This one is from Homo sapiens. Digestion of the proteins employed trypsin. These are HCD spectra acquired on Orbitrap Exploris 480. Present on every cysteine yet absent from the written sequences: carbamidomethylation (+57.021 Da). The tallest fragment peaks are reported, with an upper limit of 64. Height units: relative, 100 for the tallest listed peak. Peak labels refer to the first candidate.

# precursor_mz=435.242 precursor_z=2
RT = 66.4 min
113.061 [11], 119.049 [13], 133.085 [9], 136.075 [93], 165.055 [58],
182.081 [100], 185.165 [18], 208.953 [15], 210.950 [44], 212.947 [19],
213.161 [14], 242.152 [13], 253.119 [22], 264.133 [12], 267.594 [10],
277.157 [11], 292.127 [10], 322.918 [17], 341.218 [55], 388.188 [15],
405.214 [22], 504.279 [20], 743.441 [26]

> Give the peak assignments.
imm(Y) at 136.075 | y1 at 182.081 | a2 at 185.165 | b2 at 213.161 | internal-IQ at 242.152 | y2 at 253.119 | internal-QY-CO at 264.133 | internal-YL at 277.157 | internal-QY at 292.127 | b3 at 341.218 | internal-IQY at 405.214 | b4 at 504.279

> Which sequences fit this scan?
VIQYLAY
Assignment confidence: confident